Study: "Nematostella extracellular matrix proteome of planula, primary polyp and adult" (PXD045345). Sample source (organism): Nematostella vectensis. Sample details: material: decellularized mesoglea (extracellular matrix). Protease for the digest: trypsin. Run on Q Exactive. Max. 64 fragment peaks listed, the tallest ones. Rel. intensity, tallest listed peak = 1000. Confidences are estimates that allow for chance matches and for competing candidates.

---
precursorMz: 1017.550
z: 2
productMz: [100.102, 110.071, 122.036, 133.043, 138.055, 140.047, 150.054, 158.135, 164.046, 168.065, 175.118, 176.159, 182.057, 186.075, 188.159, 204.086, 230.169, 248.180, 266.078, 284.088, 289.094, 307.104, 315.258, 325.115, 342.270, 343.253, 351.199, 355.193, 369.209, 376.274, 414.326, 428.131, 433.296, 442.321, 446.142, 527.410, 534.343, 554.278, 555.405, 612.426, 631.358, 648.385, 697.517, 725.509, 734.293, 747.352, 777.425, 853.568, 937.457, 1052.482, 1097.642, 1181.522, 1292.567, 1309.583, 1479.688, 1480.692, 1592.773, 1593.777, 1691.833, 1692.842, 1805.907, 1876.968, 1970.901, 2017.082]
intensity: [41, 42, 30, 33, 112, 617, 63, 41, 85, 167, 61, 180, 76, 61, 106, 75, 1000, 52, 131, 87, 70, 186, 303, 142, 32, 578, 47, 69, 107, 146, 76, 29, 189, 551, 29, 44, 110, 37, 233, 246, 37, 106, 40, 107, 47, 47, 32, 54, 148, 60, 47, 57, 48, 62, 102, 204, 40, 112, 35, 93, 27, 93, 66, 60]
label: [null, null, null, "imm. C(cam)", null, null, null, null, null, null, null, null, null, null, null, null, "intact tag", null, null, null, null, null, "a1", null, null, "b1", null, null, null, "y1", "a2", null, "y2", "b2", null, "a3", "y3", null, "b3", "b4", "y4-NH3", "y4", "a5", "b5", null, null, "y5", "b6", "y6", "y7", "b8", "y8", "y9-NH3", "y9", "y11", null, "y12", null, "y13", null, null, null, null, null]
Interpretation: [TMT6plex]-IVIGIQEDC[Carbamidomethyl]ENTGK[TMT6plex] [0.99]
Monoisotopic mass: 2033.0869 Da
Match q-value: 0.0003
Organism: Nematostella vectensis
Precursor neutral mass: 2033.085 Da
Order not fixed by the main ion series: none